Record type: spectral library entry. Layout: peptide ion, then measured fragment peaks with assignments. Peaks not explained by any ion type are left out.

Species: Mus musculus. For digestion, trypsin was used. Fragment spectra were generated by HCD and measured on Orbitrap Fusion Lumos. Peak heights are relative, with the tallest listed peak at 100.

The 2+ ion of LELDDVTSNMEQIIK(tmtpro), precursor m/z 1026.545
451.320,"100" y1
564.405,"81" y2
243.134,"48" b2
677.489,"35" y3
215.139,"35" a2
344.146,"31" internal-LDD
934.590,"20" y5
805.548,"19" y4
305.215,"13" tag ion
788.521,"11" y4-NH3
1065.631,"11" y6
473.188,"11" internal-ELDD
330.130,"11" internal-DDV
586.273,"10" b5
1266.706,"10" y8
1367.752,"9" y9
231.061,"8" internal-DD
443.216,"8" internal-LDDV
1179.675,"7" y7
Confidence: secure, 99%

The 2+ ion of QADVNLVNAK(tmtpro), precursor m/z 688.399
636.401,"100" y3
451.320,"68" y1
735.470,"40" y4
522.357,"39" y2
305.215,"35" tag ion
315.130,"24" b3
297.120,"21" b3-H2O
624.296,"20" b6-NH3
200.103,"17" b2
298.103,"14" b3-NH3
Confidence: secure, 99%

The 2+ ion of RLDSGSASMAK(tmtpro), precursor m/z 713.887
385.220,"100" b3
705.373,"61" prec-NH3++
1042.557,"23" y8
451.320,"21" y1
976.452,"18" b10
704.881,"17" prec-H2O++
948.458,"13" a10
522.358,"13" y2
877.422,"13" a9
368.194,"12" b3-NH3
740.430,"10" y4
270.193,"10" b2
905.415,"9" b9
305.214,"9" tag ion
653.399,"8" y3
472.252,"7" b4
616.303,"7" b6
Confidence: secure, 99%